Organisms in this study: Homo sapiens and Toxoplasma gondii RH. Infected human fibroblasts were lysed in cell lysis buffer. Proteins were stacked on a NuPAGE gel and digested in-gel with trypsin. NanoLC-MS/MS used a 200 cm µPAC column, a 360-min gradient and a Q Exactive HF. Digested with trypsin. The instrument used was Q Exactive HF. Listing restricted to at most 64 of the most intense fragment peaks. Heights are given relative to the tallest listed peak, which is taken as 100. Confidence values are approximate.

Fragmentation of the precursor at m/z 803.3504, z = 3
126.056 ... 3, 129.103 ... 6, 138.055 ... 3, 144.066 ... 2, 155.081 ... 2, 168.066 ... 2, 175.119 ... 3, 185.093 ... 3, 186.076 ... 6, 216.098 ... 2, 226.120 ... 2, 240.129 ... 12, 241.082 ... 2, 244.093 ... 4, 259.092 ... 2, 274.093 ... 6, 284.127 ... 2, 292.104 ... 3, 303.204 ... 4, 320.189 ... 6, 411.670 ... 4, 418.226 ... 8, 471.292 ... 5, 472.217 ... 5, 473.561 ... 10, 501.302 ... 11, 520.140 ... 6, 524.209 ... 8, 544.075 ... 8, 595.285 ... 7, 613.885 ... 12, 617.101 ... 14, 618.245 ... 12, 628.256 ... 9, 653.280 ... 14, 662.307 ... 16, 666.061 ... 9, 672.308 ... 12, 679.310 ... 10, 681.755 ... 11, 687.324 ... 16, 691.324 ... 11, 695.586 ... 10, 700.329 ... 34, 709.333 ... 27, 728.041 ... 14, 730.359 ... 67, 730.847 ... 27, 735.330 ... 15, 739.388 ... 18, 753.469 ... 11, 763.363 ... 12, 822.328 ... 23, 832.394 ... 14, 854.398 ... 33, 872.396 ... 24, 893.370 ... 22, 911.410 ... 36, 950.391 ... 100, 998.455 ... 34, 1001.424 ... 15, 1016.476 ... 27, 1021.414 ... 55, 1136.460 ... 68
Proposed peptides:
- ETGLGREEGSQQDAGAC[Carbamidomethyl]DEDVGK | good
Formula: C93H150N30O43S; Precursor mass error: +4.1 ppm; Intensity explained: 49%; Bonds covered: 10 of 22; Organism: Toxoplasma gondii; Residues the ladder does not order: E1-E8, G9-S10, D18-E19, V21-K23
Matched peaks:
126.056 ... 3 = ?, 129.103 ... 6 = y1-H2O, 138.055 ... 3 = ?, 144.066 ... 2 = ?, 155.081 ... 2 = ?, 168.066 ... 2 = ?, 175.119 ... 3 = ?, 185.093 ... 3 = ?, 186.076 ... 6 = ?, 216.098 ... 2 = int SQ, 226.120 ... 2 = ?, 240.129 ... 12 = ?, 241.082 ... 2 = int EE-H2O, 244.093 ... 4 = int QD, 259.092 ... 2 = int EE, 274.093 ... 6 = ?, 284.127 ... 2 = ?, 292.104 ... 3 = ?, 303.204 ... 4 = y3, 320.189 ... 6 = ?, 411.670 ... 4 = y7²⁺, 418.226 ... 8 = y4, 471.292 ... 5 = ?, 472.217 ... 5 = int GREE, 473.561 ... 10 = ?, 501.302 ... 11 = ?, 520.140 ... 6 = ?, 524.209 ... 8 = ?, 544.075 ... 8 = ?, 595.285 ... 7 = ?, 613.885 ... 12 = ?, 617.101 ... 14 = ?, 618.245 ... 12 = ?, 628.256 ... 9 = ?, 653.280 ... 14 = ?, 662.307 ... 16 = y6, 666.061 ... 9 = ?, 672.308 ... 12 = ?, 679.310 ... 10 = ?, 681.755 ... 11 = ?, 687.324 ... 16 = ?, 691.324 ... 11 = ?, 695.586 ... 10 = ?, 700.329 ... 34 = ?, 709.333 ... 27 = ?, 728.041 ... 14 = ?, 730.359 ... 67 = ?, 730.847 ... 27 = ?, 735.330 ... 15 = ?, 739.388 ... 18 = ?, 753.469 ... 11 = ?, 763.363 ... 12 = ?, 822.328 ... 23 = y7, 832.394 ... 14 = ?, 854.398 ... 33 = b8-H2O, 872.396 ... 24 = b8, 893.370 ... 22 = y8, 911.410 ... 36 = b9-H2O, 950.391 ... 100 = y9, 998.455 ... 34 = b10-H2O, 1001.424 ... 15 = ?, 1016.476 ... 27 = b10, 1021.414 ... 55 = y10, 1136.460 ... 68 = y11